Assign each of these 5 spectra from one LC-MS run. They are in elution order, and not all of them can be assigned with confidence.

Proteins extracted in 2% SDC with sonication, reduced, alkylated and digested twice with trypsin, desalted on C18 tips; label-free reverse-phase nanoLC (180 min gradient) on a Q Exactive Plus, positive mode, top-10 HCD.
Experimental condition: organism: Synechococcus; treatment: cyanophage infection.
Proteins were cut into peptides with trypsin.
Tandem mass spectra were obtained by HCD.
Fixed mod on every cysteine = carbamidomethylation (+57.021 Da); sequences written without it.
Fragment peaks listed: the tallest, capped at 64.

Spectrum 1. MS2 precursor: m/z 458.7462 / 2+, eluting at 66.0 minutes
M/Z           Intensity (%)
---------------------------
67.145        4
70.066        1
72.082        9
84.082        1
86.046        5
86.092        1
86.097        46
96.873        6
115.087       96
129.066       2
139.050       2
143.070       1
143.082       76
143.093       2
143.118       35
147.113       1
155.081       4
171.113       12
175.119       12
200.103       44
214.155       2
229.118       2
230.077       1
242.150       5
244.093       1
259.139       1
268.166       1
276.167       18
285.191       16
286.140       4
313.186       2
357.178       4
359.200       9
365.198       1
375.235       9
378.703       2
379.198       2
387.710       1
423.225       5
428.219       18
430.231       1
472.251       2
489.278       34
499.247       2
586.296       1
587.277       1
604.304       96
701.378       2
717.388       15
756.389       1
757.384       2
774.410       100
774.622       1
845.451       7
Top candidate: AAGDEAKVR
Assignment confidence: unlikely, 30%
Ions assigned:
m/z 175.12: y1
m/z 717.39: y6
m/z 359.20: y6^2+
m/z 774.41: y7
m/z 387.71: y7^2+
m/z 845.45: y8
m/z 423.23: y8^2+
m/z 143.08: b2
m/z 200.10: b3
m/z 757.38: y7-17
m/z 378.70: y7-18^2+
m/z 379.20: y7-17^2+
m/z 115.09: a2
m/z 129.07: internal AG
m/z 244.09: internal AGD
m/z 72.08: immonium V
m/z 84.08: immonium K-17

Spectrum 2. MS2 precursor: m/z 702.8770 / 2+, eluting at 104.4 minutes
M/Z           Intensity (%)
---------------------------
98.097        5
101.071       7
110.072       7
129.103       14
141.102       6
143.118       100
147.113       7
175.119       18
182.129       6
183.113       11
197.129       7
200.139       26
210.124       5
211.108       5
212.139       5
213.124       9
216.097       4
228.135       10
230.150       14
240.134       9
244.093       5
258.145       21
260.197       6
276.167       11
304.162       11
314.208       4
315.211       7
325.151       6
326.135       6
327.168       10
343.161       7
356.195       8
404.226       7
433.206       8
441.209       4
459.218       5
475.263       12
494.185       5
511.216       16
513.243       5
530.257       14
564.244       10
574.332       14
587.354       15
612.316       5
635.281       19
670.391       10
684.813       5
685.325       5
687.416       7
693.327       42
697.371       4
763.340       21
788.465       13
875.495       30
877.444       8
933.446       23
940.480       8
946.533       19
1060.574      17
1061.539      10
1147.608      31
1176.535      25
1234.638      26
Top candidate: no peptide assigned
Several fragments fit a peptide of similar m/z: QVDQGLQAMEER (2+, m/z 702.33): y1 175.12, b2 228.14, y2 304.16, b3 343.16, y3 433.21, y4 564.24, y5 635.28, y6 763.34, y8 933.45, y10 1176.54

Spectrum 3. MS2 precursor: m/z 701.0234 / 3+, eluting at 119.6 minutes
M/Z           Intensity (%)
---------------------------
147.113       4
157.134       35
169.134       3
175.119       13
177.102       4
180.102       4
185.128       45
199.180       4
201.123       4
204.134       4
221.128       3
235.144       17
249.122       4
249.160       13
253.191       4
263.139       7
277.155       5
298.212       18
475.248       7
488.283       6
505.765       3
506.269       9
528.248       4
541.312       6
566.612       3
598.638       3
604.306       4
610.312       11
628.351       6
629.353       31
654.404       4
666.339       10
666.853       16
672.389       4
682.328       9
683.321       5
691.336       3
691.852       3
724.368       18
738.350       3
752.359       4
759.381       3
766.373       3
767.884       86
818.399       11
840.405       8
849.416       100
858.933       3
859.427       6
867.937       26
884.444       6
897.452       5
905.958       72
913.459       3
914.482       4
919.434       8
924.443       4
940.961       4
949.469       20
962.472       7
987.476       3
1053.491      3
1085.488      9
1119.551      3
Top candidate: none found

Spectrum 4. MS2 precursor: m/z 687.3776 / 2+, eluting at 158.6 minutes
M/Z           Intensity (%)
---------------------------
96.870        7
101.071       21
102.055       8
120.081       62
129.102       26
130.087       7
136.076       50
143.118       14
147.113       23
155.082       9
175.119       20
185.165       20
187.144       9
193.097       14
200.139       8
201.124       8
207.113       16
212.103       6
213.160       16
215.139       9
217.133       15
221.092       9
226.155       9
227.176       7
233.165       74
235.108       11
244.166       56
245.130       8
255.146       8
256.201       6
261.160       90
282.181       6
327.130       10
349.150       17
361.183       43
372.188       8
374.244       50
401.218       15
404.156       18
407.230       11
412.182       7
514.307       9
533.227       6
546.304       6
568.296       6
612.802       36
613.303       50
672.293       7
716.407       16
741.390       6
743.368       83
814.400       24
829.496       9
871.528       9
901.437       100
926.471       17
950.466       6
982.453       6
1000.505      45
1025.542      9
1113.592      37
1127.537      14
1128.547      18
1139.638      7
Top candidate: no confident match

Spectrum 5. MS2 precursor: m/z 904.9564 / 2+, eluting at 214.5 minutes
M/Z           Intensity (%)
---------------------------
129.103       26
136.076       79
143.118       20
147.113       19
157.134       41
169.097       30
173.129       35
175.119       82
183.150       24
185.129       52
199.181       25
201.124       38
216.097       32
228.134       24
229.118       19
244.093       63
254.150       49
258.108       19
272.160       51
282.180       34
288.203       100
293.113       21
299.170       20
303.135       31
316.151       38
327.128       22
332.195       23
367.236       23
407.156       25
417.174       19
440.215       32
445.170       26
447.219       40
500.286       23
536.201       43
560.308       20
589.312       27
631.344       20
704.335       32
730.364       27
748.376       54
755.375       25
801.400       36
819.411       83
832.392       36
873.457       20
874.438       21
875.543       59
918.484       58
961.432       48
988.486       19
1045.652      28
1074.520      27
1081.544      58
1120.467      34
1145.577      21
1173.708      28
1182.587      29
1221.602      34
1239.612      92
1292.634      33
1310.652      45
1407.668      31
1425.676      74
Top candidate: unknown